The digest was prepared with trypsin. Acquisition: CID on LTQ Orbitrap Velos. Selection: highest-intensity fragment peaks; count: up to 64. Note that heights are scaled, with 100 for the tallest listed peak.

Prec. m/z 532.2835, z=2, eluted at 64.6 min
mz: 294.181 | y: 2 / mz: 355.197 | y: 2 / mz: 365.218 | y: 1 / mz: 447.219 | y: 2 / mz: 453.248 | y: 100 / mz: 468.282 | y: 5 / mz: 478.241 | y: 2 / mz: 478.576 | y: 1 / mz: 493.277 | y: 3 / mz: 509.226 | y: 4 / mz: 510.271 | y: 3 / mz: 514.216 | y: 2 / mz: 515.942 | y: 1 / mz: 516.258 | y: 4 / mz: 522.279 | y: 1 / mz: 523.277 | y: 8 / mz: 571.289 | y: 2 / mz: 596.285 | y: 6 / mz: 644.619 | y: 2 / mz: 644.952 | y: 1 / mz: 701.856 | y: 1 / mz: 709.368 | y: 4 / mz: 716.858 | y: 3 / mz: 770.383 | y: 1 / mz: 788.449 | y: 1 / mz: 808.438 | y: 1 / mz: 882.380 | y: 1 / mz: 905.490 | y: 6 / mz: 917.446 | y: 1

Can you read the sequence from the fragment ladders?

A precursor at m/z 532.2835 with charge 2+ means a neutral mass of 1062.552 Da.

y series, read from the C-terminus, beginning at water plus a proton (19.018):
y2 294.181: +275.163 = maybe F + K; order not shown
y3 365.218: +71.037 = A
y? 493.277: +128.059 = maybe Q, or A + G; order not shown
y? 596.285: +103.008 = C
y? 709.368: +113.083 = L/I
y? 808.438: +99.070 = V
y? 905.490: +97.052 = P
Delta (MH+ - last y): 158.07 = maybe A + S, or G + T; order not shown

Beginning at a proton (1.007), read the b ions from the N-terminus:
b? 355.197: +354.190 = unidentified residues
b? 468.282: +113.085 = L/I
b? 571.289: +103.007 = C
b? 770.383: +199.094 = maybe A + Q; order not shown
b? 917.446: +147.063 = F
Step from the final b ion to the whole peptide (MH+ - H2O): 128.10 = K

Together the steps give [gap 158.07]PVLC[gap 128.059]AFK, with each open stretch written as its mass. Read L as L or I.

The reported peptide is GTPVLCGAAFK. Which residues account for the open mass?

158.07 Da is GT, whose residues add up to 158.069.
128.059 Da is GA, whose residues add up to 128.059.
Total: 1062.553 Da calculated, 1062.552 Da from the precursor.

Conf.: confident, 99%
What each peak is: y_2+ = 294.181 | y_3+ = 365.218 | y_5+ = 493.277 | y_6+ = 596.285 | y_7+ = 709.368 | y_8+ = 808.438 | y_9+ = 905.490 | y_9++ = 453.248 | b_4+ = 355.197 | b_5+ = 468.282 | b_6+ = 571.289 | b_9+ = 770.383 | b_10+ = 917.446 | p-H2O++ = 523.277